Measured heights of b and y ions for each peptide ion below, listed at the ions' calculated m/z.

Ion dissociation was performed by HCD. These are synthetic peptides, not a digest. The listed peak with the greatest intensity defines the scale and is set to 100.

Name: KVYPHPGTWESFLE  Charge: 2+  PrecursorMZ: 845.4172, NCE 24
148.060	5	y1
228.171	4	b2
261.145	16	y2
391.234	9	b3
408.213	4	y3
495.245	4	y4
598.298	4	b10^2+
624.288	2	y5
625.346	29	b5
641.814	10	b11^2+
715.349	36	b12^2+
731.836	4	y12^2+
771.891	100	b13^2+
810.367	2	y6
880.468	2	b8
968.436	1	y8
1065.489	20	y9
1195.589	6	b10
1202.548	3	y10
1282.621	4	b11
1299.600	6	y11
1429.690	4	b12
1462.664	3	y12
1561.732	2	y13

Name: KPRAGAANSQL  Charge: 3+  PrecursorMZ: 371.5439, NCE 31
132.102	100	y1
291.180	31	b6^2+
326.698	69	b7^2+
383.720	77	b8^2+
427.236	45	b9^2+
581.352	22	b6
652.389	75	b7
766.432	60	b8

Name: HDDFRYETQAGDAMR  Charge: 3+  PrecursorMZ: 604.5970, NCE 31
175.119	24	y1
253.093	29	b2
306.159	2	y2
336.148	5	b5^2+
368.120	17	b3
377.197	38	y3
417.680	2	b6^2+
425.198	1	y8^2+
482.201	10	b7^2+
492.223	4	y4
532.725	8	b8^2+
549.245	20	y5
596.755	17	b9^2+
620.282	24	y6
632.273	9	b10^2+
649.301	3	y11^2+
660.784	2	b11^2+
718.297	24	b12^2+
722.836	76	y12^2+
748.341	7	y7
753.816	9	b13^2+
780.349	47	y13^2+
837.862	100	y14^2+
849.388	9	y8
963.396	2	b7
1064.443	1	b8
1141.494	4	y10

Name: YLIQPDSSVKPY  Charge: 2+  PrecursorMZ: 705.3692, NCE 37
182.081	2	y1
277.155	100	b2
279.134	61	y2
390.239	8	b3
407.229	28	y3
446.724	4	y8^2+
506.297	2	y4
518.297	2	b4
593.329	2	y5
680.361	5	y6
795.388	2	y7
892.441	16	y8
1020.500	1	y9
1133.584	1	y10

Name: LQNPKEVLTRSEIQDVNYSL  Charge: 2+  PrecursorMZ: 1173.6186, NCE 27
219.134	7	y2
242.150	71	b2
356.193	46	b3
496.240	11	y4
595.309	12	y5
698.383	9	b12^2+
710.383	16	b6
754.925	10	b13^2+
809.452	33	b7
818.954	33	b14^2+
838.394	21	y7
876.468	97	b15^2+
922.536	11	b8
926.002	61	b16^2+
983.024	100	b17^2+
996.026	41	y17^2+
1053.047	32	y18^2+
1064.555	99	b18^2+
1108.071	49	b19^2+
1117.077	14	y19^2+
1179.684	10	b10
1323.654	13	y11
1395.759	20	b12
1424.702	20	y12
1508.843	26	b13
1636.854	29	y14
1636.902	29	b14
1765.897	11	y15
1850.997	11	b16

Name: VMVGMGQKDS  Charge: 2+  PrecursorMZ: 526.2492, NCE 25
106.050	12	y1
221.077	6	y2
231.116	92	b2
330.185	15	b3
349.172	7	y3
387.206	6	b4
411.195	36	y8^2+
473.728	18	b9^2+
476.715	8	y9^2+
518.247	7	b5
534.252	25	y5
665.292	11	y6
722.314	75	y7
821.382	100	y8
952.423	25	y9

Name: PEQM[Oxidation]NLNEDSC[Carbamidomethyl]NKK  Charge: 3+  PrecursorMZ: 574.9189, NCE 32
147.113	22	y1
227.103	35	b2
318.660	24	y5^2+
355.161	31	b3
389.251	16	y3
502.197	31	b4
554.259	14	y9^2+
616.240	100	b5
636.313	40	y5
729.324	29	b6
751.340	67	y6
880.383	66	y7
994.426	46	y8

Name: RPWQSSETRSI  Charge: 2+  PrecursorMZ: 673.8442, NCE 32
132.102	9	y1
219.134	21	y2
254.161	13	b2
375.235	7	y3
440.240	6	b3
476.283	100	y4
486.730	6	b8^2+
564.781	74	b9^2+
568.299	14	b4
595.794	9	y10^2+
608.297	42	b10^2+
655.331	13	b5
692.357	7	y6
742.363	14	b6
779.389	15	y7
871.406	98	b7
907.448	16	y8
972.453	17	b8
1093.527	23	y9
1190.580	48	y10

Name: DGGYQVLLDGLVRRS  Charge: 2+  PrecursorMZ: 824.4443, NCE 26
230.077	1	b3
262.151	2	y2
393.140	3	b4
514.814	1	y9^2+
521.199	5	b5
564.348	1	y10^2+
620.267	11	b6
628.378	2	y11^2+
687.426	61	y6
709.909	1	y12^2+
733.352	9	b7
738.420	2	y13^2+
766.931	100	y14^2+
771.923	9	b14^2+
802.453	3	y7
846.436	6	b8
915.537	1	y8
961.463	15	b9
1028.621	1	y9
1127.690	1	y10
1386.738	1	b13

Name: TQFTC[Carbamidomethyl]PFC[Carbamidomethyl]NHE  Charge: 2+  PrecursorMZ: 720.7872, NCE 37
148.060	2	y1
230.114	100	b2
285.119	32	y2
377.182	12	b3
399.162	17	y3
402.161	2	y6^2+
478.230	2	b4
482.176	2	y7^2+
559.193	26	y4
638.260	3	b5
706.261	13	y5
803.314	65	y6
963.345	11	y7
1064.392	12	y8
1211.461	8	y9

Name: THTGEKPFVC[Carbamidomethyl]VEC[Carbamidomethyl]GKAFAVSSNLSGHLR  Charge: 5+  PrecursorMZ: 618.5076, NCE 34
175.119	17	y1
213.135	7	y3^2+
228.138	2	y6^3+
239.114	71	b2
241.645	7	y4^2+
266.152	1	y7^3+
285.161	14	y5^2+
288.203	8	y2
340.162	11	b3
341.703	7	y6^2+
376.190	2	b7^2+
397.183	1	b4
398.725	2	y7^2+
425.262	9	y3
442.241	3	y8^2+
449.725	2	b8^2+
482.283	46	y4
485.757	8	y9^2+
499.259	4	b9^2+
526.226	5	b5
535.291	3	y10^2+
569.315	100	y5
601.284	6	b16^3+
628.808	4	b11^2+
650.306	3	b17^3+
654.321	7	b6
673.985	6	b18^3+
682.399	20	y6
693.330	4	b12^2+
707.008	2	b19^3+
796.442	9	y7
801.856	3	b14^2+
883.474	8	y8
901.422	2	b16^2+
970.506	14	y9
997.510	3	b9
1010.474	4	b18^2+
1140.612	3	y11
1256.609	2	b11

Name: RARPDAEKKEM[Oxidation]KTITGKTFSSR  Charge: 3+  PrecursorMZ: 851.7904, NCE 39
175.119	50	y1
298.667	88	b5^2+
384.247	18	b3
398.707	20	b7^2+
462.754	27	b8^2+
526.802	65	b9^2+
591.323	14	b10^2+
596.326	41	b5
597.299	24	y5
725.394	21	y6
751.388	17	y13^2+
782.416	77	y7
796.406	21	b7
883.463	100	y8
996.547	65	y9
1097.595	86	y10
1225.690	38	y11

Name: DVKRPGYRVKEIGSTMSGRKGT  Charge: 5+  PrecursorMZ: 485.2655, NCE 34
120.066	31	y1
177.087	3	y2
215.103	10	b2
250.153	6	b4^2+
259.656	2	y5^2+
279.813	1	y8^3+
303.172	20	y6^2+
305.182	4	y3
368.692	14	y7^2+
419.216	11	y8^2+
443.586	4	b11^3+
451.238	2	y13^3+
462.732	8	y9^2+
481.281	6	b12^3+
486.772	3	b8^2+
491.243	22	y10^2+
499.299	4	b4
500.288	11	b13^3+
518.305	31	y5
529.298	14	b14^3+
536.295	7	y15^3+
536.307	7	b9^2+
547.785	5	y11^2+
562.981	11	b15^3+
600.354	7	b10^2+
605.337	100	y6
642.007	4	y18^3+
664.875	9	b11^2+
721.417	3	b12^2+
736.377	19	y7
749.928	7	b13^2+
793.444	3	b14^2+
837.425	3	y8
981.478	1	y10

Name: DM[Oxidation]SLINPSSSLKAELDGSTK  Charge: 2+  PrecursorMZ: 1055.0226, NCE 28
263.070	18	b2
335.193	6	y3
350.102	27	b3
392.214	37	y4
463.186	58	b4
507.241	9	y5
576.270	41	b5
620.325	9	y6
690.313	24	b6
710.370	18	y14^2+
749.368	10	y7
767.391	53	y15^2+
820.405	33	y8
823.933	22	y16^2+
880.475	18	y17^2+
923.991	32	y18^2+
948.500	18	y9
997.509	26	y19^2+
1419.733	100	y14
1533.776	69	y15
1646.859	20	y16